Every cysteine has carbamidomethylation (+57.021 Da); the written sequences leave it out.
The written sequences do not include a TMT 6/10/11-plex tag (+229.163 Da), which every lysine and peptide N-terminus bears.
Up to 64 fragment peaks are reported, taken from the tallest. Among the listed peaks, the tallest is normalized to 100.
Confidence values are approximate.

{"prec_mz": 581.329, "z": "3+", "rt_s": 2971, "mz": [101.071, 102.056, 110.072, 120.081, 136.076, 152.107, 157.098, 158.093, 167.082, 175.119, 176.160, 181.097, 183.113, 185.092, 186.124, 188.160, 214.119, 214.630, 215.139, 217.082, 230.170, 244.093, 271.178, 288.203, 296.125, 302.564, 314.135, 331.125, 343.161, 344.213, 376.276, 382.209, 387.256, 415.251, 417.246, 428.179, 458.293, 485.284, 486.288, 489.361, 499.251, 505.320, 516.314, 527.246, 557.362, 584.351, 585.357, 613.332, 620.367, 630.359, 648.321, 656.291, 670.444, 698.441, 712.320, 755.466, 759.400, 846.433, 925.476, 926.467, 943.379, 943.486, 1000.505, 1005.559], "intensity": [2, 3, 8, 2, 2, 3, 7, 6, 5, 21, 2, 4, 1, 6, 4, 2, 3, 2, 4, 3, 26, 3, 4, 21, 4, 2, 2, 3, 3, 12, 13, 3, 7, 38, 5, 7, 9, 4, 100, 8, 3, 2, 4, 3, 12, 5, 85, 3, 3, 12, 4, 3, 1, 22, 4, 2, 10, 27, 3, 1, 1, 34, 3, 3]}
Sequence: NAAVLTPSENVEIR
Confidence in the match: almost certain, 99%
Molecular formula: C72[13C]4H129N20[15N]O25; Intensity explained: 85%; Organism: Mus musculus; Residues the ladder does not order: none
Ion assignments:
102.056	E immonium
157.098	int. PS-28
158.093	y1-17
167.082	int. PS-18
175.119	y1
185.092	int. PS
186.124	int. NV-28
214.119	int. NV
215.139	int. LT
217.082	int. SE
230.170	intact tag
244.093	int. EN
271.178	y2-17
288.203	y2
296.125	int. PSE-18
314.135	int. PSE
331.125	int. SEN
343.161	int. ENV
344.213	b1
387.256	a2
415.251	b2
417.246	y3
428.179	int. PSEN
458.293	a3
486.288	b3
516.314	y4
527.246	int. PSENV
557.362	a4
585.357	b4
613.332	y5-17
630.359	y5
656.291	int. PSENVE
670.444	a5
698.441	b5
759.400	y6
846.433	y7
925.476	y8-18
926.467	y8-17
943.486	y8

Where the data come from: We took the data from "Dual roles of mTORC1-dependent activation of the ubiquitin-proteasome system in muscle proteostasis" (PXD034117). In terms of species, the sample is from Mus musculus. Sample details: material: skeletal muscle. The proteins underwent trypsin digestion. Data were collected on Q Exactive HF.